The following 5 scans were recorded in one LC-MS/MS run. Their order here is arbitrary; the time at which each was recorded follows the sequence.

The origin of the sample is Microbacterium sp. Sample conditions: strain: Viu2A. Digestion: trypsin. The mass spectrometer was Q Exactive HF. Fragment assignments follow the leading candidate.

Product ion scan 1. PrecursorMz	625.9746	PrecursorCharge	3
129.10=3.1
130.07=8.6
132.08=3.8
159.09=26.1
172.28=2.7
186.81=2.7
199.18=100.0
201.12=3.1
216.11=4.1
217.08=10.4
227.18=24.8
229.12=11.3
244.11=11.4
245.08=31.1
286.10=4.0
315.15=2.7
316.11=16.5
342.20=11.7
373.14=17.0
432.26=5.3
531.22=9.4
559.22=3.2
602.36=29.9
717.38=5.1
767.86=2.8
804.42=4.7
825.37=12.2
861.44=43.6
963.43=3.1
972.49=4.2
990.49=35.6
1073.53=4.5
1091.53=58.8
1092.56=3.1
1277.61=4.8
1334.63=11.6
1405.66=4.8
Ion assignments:
199.18: a2
1091.53: y10
861.44: y8
990.49: y9
245.08: internal DE
602.36: y5
159.09: immonium W
227.18: b2
373.14: internal DEAG
316.11: internal DEA
825.37: y15(2+)
342.20: b3
1334.63: y12
244.11: internal GW
229.12: internal LD
217.08: internal DE-CO
432.26: y3
717.38: y6
1405.66: y13
1277.61: y11
804.42: y7
1073.53: y10-H2O
972.49: y9-H2O
216.11: internal GW-CO
201.12: internal LD-CO
129.10: y1-H2O
767.86: y14(2+)
315.15: internal AGW
Matches:
  LLDEAGWTEGSDGIREK (firm, 99%)
RT: 69.1 min

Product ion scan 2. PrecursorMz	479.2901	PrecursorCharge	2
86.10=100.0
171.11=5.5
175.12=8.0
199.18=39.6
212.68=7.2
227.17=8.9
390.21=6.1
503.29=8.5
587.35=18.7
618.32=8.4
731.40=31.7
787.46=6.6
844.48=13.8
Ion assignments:
86.10: immonium L/I
199.18: a2
731.40: y7
844.48: y8
227.17: b2
503.29: y5
618.32: y6
175.12: y1
390.21: y4
Matches:
  LILDIAGSR (firm, 99%)
RT: 78.1 min

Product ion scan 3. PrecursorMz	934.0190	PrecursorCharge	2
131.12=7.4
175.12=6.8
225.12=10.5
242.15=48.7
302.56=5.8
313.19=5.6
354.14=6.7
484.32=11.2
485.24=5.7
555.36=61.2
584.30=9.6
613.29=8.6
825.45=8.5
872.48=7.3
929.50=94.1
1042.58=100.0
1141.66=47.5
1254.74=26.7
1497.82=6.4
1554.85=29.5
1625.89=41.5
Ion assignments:
1042.58: y10
929.50: y9
555.36: y5
242.15: b2
1141.66: y11
1625.89: y17
1554.85: y16
1254.74: y12
484.32: y4
225.12: b2-NH3
613.29: b7
825.45: b9
872.48: y8
175.12: y1
1497.82: y15
313.19: b3
Matches:
  LQAGGGELVIGTTDAPIVR (firm, 99%)
RT: 89.2 min

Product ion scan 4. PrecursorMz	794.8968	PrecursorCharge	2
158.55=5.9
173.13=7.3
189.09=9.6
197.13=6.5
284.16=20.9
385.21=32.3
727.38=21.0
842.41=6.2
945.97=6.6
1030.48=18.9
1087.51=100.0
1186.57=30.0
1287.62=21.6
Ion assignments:
1087.51: y9
385.21: b4-H2O
1186.57: y10
1287.62: y11
727.38: y5
284.16: b3-H2O
1030.48: y8
189.09: b2
842.41: y6
Matches:
  STLTVGSTDYEIFR (firm, 99%)
RT: 92.7 min

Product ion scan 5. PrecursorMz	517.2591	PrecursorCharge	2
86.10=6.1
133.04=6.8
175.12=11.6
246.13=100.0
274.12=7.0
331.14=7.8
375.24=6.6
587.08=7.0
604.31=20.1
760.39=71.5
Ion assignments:
246.13: a2
760.39: y7
604.31: y5
175.12: y1
331.14: b3
274.12: b2
133.04: a1
375.24: y3
86.10: immonium L/I
Matches:
  C[Carbamidomethyl]IGVNDSLR (firm, 99%)
RT: 45.9 min